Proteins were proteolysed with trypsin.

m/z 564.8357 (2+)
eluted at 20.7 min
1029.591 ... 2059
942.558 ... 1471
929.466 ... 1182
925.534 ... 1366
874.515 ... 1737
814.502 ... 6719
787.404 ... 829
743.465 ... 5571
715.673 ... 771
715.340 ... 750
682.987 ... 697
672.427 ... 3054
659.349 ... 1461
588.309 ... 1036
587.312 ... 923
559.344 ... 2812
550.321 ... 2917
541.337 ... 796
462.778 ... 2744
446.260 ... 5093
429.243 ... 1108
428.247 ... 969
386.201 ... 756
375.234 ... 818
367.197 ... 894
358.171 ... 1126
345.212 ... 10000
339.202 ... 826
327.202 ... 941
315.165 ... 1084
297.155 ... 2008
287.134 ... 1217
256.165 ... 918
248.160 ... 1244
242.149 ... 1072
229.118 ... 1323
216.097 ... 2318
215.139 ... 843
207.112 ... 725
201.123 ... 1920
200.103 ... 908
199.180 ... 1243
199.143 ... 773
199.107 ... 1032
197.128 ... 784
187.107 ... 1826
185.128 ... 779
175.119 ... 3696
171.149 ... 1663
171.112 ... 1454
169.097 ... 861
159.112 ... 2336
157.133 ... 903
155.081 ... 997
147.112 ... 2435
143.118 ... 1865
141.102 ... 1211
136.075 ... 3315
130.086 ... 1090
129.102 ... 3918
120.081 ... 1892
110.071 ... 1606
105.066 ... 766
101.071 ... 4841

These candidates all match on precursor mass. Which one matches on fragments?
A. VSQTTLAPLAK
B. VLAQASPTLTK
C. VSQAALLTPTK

VSQAALLTPTK, listed as C. How many b and y ions does each candidate match? 6 for A, 4 for B and 13 for C.

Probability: 99%
Assigned peaks:
y(1) 147.112
y(2) 248.160
y(3) 345.212
y(4) 446.260
y(5) 559.344
y(6) 672.427
y(7) 743.465
y(8) 814.502
y(9) 942.558
y(10) 1029.591
b(2) 187.107
b(3) 315.165
b(4) 386.201
y(1)-H2O 129.102
y(1)-NH3 130.086
y(3)-H2O 327.202
y(4)-H2O 428.247
y(5)-H2O 541.337
y(9)-NH3 925.534
y(9)-H2O++ 462.778
b(2)-H2O 169.097
b(3)-H2O 297.155
a(2) 159.112
internal AL-CO 157.133
internal TP-CO 171.112
internal AL 185.128
internal LT-H2O 197.128
internal TP 199.107
internal QA 200.103
internal LT 215.139
internal SQ 216.097
internal AAL 256.165
internal SQA 287.134
internal SQAA 358.171
imm(Q) 101.071